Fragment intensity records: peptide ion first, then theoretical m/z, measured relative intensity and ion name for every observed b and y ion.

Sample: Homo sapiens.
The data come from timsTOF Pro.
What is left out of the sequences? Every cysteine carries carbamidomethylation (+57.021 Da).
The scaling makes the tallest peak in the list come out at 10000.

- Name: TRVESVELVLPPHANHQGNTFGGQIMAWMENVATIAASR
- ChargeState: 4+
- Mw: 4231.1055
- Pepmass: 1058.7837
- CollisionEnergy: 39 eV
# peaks
• 333.188 : 3999 (y3)
• 404.225 : 8125 (y4)
• 573.299 : 4937 (b5)
• 618.357 : 3438 (y6)
• 674.838 : 3501 (y12^2+)
• 689.394 : 10000 (y7)
• 710.356 : 5752 (y13^2+)
• 729.409 : 4126 (b13^2+)
• 775.876 : 6250 (y14^2+)
• 832.418 : 7749 (y15^2+)
• 902.505 : 5312 (y9)
• 914.494 : 4062 (b8)
• 1031.548 : 4688 (y10)
• 1126.647 : 4563 (b10)
• 1162.589 : 4375 (y11)
• 1163.059 : 4624 (y22^2+)
• 1164.098 : 4875 (b21^2+)
• 1295.618 : 8936 (y24^2+)
• 1348.668 : 4500 (y12)
• 1407.211 : 2438 (b26^2+)
• 1419.705 : 1438 (y13)
• 1663.829 : 3250 (y15)
//

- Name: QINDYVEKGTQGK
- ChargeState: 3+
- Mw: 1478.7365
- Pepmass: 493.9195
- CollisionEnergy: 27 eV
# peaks
• 332.193 : 5659 (y3)
• 490.262 : 3081 (y5)
• 505.269 : 6479 (y9^2+)
• 562.783 : 10000 (y10^2+)
• 618.357 : 6543 (y6)
• 619.804 : 6162 (y11^2+)
• 676.346 : 6855 (y12^2+)
• 747.400 : 8301 (y7)
• 846.468 : 3774 (y8)
//

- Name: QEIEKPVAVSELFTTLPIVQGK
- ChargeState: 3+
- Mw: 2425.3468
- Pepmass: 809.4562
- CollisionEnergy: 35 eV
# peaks
• 258.108 : 3870 (b2)
• 371.193 : 2957 (b3)
• 431.261 : 2913 (y4)
• 497.782 : 5522 (b9^2+)
• 500.235 : 2217 (b4)
• 541.298 : 3000 (b10^2+)
• 544.345 : 4216 (y5)
• 605.819 : 4871 (b11^2+)
• 608.869 : 4478 (y11^2+)
• 628.330 : 4739 (b5)
• 641.398 : 6045 (y6)
• 662.361 : 10000 (b12^2+)
• 735.896 : 2869 (b13^2+)
• 754.482 : 3608 (y7)
• 786.419 : 5132 (b14^2+)
• 855.530 : 8174 (y8)
• 895.488 : 3086 (b8)
• 956.578 : 3218 (y9)
• 994.557 : 3435 (b9)
• 1103.646 : 2739 (y10)
• 1140.628 : 2522 (b21^2+)
• 1210.631 : 1174 (b11)
//

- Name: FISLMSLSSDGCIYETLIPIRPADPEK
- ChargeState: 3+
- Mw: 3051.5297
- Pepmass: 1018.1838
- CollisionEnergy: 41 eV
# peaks
• 261.160 : 10000 (b2)
• 348.192 : 7329 (b3)
• 373.208 : 8105 (y3)
• 461.276 : 5688 (b4)
• 511.785 : 9224 (y9^2+)
• 592.316 : 8105 (b5)
• 679.348 : 4741 (b6)
• 792.432 : 6377 (b7)
• 812.426 : 6035 (y7)
• 879.464 : 8623 (b8)
• 958.003 : 8276 (y16^2+)
• 1022.563 : 7671 (y9)
• 1081.523 : 2156 (b10)
• 1087.544 : 7847 (y19^2+)
• 1131.060 : 8706 (y20^2+)
• 1135.647 : 4312 (y10)
• 1187.602 : 6465 (y21^2+)
• 1231.118 : 5088 (y22^2+)
• 1248.731 : 5171 (y11)
• 1296.638 : 6636 (y23^2+)
• 1396.696 : 8276 (y25^2+)
//

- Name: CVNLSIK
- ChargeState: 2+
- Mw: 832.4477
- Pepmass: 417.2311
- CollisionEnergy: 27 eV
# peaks
• 260.197 : 4917 (y2)
• 347.229 : 10000 (y3)
• 374.149 : 7295 (b3)
• 460.313 : 6885 (y4)
• 574.356 : 4426 (y5)
• 673.424 : 5654 (y6)
//

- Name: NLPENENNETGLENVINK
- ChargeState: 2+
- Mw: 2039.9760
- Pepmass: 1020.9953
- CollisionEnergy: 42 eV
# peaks
• 374.240 : 6396 (y3)
• 568.273 : 3457 (b5)
• 587.351 : 5957 (y5)
• 697.315 : 10000 (b6)
• 716.394 : 2720 (y6)
• 811.358 : 2279 (b7)
• 829.478 : 6030 (y7)
• 925.401 : 1912 (b8)
• 1116.589 : 4485 (y10)
• 1155.491 : 662 (b10)
• 1230.632 : 4043 (y11)
//

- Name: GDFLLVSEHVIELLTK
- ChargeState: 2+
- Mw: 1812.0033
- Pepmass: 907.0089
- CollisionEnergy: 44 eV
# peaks
• 248.160 : 9658 (y2)
• 320.124 : 3408 (b3)
• 361.245 : 4033 (y3)
• 433.208 : 4944 (b4)
• 474.329 : 3921 (y4)
• 546.292 : 10000 (b5)
• 603.371 : 5342 (y5)
• 645.361 : 5000 (b6)
• 716.455 : 9316 (y6)
• 732.393 : 6362 (b7)
• 815.524 : 5513 (y7)
• 952.583 : 5171 (y8)
• 998.494 : 4546 (b9)
• 1081.625 : 1932 (y9)
• 1168.657 : 8184 (y10)
• 1267.726 : 5566 (y11)
• 1339.689 : 4260 (b12)
• 1380.810 : 1591 (y12)
• 1452.773 : 3921 (b13)
//

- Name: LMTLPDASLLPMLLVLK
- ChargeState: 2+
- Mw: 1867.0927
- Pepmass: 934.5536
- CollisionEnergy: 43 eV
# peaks
• 245.132 : 6055 (b2)
• 260.197 : 9268 (y2)
• 346.180 : 6240 (b3)
• 459.264 : 6514 (b4)
• 472.349 : 8809 (y4)
• 556.316 : 9082 (b5)
• 585.433 : 7246 (y5)
• 742.380 : 10000 (b7)
• 813.527 : 7246 (y7)
• 926.611 : 7524 (y8)
• 942.496 : 7705 (b9)
• 1039.695 : 4863 (y9)
• 1126.727 : 4404 (y10)
• 1197.764 : 7065 (y11)
• 1409.844 : 9082 (y13)
• 1522.928 : 3762 (y14)
//